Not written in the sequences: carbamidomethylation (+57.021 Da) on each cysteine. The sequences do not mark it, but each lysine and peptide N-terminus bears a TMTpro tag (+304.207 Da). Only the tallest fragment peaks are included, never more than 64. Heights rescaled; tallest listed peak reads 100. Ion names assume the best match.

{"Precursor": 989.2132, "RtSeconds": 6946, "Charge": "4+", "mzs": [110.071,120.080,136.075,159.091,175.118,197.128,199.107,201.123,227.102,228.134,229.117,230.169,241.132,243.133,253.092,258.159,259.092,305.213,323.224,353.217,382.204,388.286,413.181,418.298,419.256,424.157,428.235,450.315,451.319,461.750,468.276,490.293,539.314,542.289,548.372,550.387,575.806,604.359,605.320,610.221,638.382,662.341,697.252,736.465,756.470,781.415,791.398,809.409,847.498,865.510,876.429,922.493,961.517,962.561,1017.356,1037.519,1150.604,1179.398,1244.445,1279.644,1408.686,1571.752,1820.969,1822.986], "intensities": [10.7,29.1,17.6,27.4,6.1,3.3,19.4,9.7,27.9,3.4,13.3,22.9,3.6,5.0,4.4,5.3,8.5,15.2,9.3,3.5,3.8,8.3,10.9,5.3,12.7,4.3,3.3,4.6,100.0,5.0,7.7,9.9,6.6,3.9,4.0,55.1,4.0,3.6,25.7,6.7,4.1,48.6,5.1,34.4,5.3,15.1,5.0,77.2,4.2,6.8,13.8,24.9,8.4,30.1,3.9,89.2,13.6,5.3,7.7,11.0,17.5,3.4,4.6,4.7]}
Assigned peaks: 110.071 (immonium H), 120.080 (immonium F), 136.075 (immonium Y), 159.091 (immonium W), 199.107 (int. EP-CO), 201.123 (int. ID-CO), 227.102 (int. EP), 229.117 (int. ID), 243.133 (int. LE), 253.092 (int. HD), 259.092 (int. EE), 305.213 (whole tag), 413.181 (int. PEW), 419.256 (b1), 424.157 (int. HDGN), 451.319 (y1), 490.293 (b2), 550.387 (y2), 605.320 (b3), 662.341 (b4), 736.465 (y3), 781.415 (a5), 791.398 (b5-H2O), 809.409 (b5), 847.498 (y4-H2O), 865.510 (y4), 922.493 (b6), 962.561 (y5), 1037.519 (b7), 1150.604 (b8), 1279.644 (b9), 1408.686 (b10), 1571.752 (b11)
Putative peptide: NADGFIDLEEYIGDM(+15.99)YSHDGNADEPEWVK
Match probability: 99%
Formula: C162[13C]14H255N37[15N]4O60S
Theoretical neutral mass: 3952.8235 Da
Precursor error: +0.1 ppm
Matched intensity: 81%
Protein: Calumenin (Calu, O35887)
Observed mass: 3952.824 Da
Stretches of unproven order: I12-E24

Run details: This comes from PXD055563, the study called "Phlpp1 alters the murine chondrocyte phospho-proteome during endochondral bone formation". The origin of the sample is Mus musculus. Experimental condition: material: chondrocytes; extract: total protein (unenriched); fraction: 03. The enzyme used for digestion was trypsin. The experiment used Orbitrap Fusion Lumos as its mass spectrometer.